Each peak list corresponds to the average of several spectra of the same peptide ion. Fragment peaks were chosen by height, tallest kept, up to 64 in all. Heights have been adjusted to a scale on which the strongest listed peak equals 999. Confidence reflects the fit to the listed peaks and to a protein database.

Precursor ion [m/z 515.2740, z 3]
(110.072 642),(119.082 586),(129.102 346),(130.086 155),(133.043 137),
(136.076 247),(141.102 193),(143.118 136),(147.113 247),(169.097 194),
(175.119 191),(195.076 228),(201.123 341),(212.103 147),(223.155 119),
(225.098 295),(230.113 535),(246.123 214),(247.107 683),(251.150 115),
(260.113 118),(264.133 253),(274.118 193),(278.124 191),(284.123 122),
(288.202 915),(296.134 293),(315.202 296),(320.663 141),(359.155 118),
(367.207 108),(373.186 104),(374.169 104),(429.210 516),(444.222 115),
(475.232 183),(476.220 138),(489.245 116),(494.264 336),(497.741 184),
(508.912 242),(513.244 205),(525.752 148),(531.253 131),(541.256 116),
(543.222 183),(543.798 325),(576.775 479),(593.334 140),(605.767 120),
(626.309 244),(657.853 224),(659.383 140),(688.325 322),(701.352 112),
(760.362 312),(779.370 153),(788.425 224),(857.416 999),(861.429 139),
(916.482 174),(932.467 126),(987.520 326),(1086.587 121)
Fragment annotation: y2 (288.202); b2 (230.113); y8^2 (494.264); y8 (987.520); y9^2 (543.798); y11^2 (657.853); y6 (788.425); y1 (175.119); y7 (916.482); b2-H2O (212.103); y5 (659.383); y10^2 (593.334); y9 (1086.587); b3 (359.155)
Best hit: TQEVVAQEQKDLR 99%
Mods: none | Elemental formula: C64H110N20O24 | Matched intensity: 24% | Bond coverage: 9 of 12 | From protein: Chain length determinant protein (wzzB, P76372) | Species: Escherichia coli | Residues the ladder does not order: T1-Q2, Q9-D11

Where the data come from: Origin (species): Escherichia coli. For these spectra the fragmentation method was HCD.